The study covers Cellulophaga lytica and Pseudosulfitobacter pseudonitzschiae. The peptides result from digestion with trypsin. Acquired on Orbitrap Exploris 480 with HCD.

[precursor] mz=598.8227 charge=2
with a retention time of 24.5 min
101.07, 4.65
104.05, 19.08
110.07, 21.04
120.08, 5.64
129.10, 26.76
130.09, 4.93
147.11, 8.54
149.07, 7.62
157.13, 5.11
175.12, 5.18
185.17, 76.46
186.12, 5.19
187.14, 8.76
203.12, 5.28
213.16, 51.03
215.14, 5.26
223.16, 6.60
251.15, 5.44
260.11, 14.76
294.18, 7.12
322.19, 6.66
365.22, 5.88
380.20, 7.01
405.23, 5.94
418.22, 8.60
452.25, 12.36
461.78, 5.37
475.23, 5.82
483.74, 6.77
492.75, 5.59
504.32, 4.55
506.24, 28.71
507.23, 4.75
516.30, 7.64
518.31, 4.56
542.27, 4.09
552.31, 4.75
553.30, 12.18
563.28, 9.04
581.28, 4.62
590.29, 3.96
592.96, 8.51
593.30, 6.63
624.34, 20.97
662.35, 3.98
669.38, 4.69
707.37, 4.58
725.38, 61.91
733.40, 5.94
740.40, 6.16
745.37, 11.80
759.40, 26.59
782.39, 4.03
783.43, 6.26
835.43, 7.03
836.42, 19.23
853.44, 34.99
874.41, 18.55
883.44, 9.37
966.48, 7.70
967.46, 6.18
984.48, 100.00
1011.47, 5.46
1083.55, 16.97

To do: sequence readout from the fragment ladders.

From precursor m/z 598.8227 and charge 2+, the neutral mass comes to 1195.631 Da.

Beginning at water plus a proton (19.018), read the y ions from the C-terminus:
y1 147.11: +128.09 = K
y2 294.18: +147.07 = F
y3 365.22: +71.04 = A
y4 452.25: +87.03 = S
y5 553.30: +101.05 = T
y6 624.34: +71.04 = A
y7 725.38: +101.04 = T
y8 853.44: +128.06 = Q
y9 984.48: +131.04 = M
y10 1083.55: +99.07 = V
Mass difference, last y ion to MH+: 113.09 = L/I

For the matched peptide, IVMQTATSAFK, the calculated mass is 1195.627 Da. The steps do not tell L from I, so the letters chosen there are not shown by the ladders.

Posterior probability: 99%
Explained peaks: y1 = 147.11, y2 = 294.18, y3 = 365.22, y4 = 452.25, y5 = 553.30, y6 = 624.34, y7 = 725.38, y8 = 853.44, y9 = 984.48, y9^2 = 492.75, y10 = 1083.55, b2 = 213.16, y1-H2O = 129.10, y1-NH3 = 130.09, y7-H2O = 707.37, y8-H2O = 835.43, y8-NH3 = 836.42, y8-H2O^2 = 418.22, y9-H2O = 966.48, y9-NH3 = 967.46, y9-H2O^2 = 483.74, a2 = 185.17, int(MQ) = 260.11, immonium Q = 101.07, immonium M = 104.05, immonium F = 120.08